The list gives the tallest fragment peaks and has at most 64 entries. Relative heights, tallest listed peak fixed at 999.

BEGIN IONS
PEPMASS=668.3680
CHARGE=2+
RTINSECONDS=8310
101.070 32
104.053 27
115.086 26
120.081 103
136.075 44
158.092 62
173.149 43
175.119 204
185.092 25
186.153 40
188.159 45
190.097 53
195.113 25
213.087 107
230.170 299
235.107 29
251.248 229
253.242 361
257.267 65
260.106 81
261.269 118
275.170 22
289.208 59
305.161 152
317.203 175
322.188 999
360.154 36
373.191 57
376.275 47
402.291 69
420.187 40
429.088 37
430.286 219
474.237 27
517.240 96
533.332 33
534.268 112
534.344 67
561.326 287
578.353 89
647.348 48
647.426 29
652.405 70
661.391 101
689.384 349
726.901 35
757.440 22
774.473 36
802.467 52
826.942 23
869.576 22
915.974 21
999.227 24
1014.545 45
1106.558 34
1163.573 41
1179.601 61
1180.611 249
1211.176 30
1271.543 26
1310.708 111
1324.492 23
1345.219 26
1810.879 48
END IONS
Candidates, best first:
1. (tmt)-SLMQLPDFR (prob. 99%)
Molecular formula: C57[13C]4H99N14[15N]O16S
Monoisotopic mass: 1334.7219 Da
Precursor mass error: -0.4 ppm
Bonds covered: 7 of 8
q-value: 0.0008
Residues whose order the peaks leave open: P6-D7
Matched peaks: 101.070 = imm Q, 104.053 = imm M, 120.081 = imm F, 158.092 = y1-NH3, 175.119 = y1, 185.092 = internal-PD-CO, 213.087 = internal-PD, 230.170 = tag ion, 260.106 = internal-MQ, 289.208 = a1, 305.161 = y2-NH3, 317.203 = b1, 322.188 = y2, 360.154 = internal-PDF, 373.191 = internal-LMQ, 402.291 = a2, 420.187 = y3-NH3, 430.286 = b2, 517.240 = y4-NH3, 533.332 = a3, 534.268 = y4, 561.326 = b3, 647.348 = y5, 661.391 = a4, 689.384 = b4, 774.473 = a5, 802.467 = b5, 1014.545 = b7

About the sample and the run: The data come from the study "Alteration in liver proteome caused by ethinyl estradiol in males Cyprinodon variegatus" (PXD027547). The specimen is from Cyprinodon variegatus. The sample: run type: fraction series; material: liver; sex: male; TMT mix: 5 ethinyl estradiol 100 ng/L pools and 5 solvent control (DMSO) pools; time: 7 days exposure. The proteins had been digested by trypsin. Instrument of acquisition: LTQ Orbitrap Elite.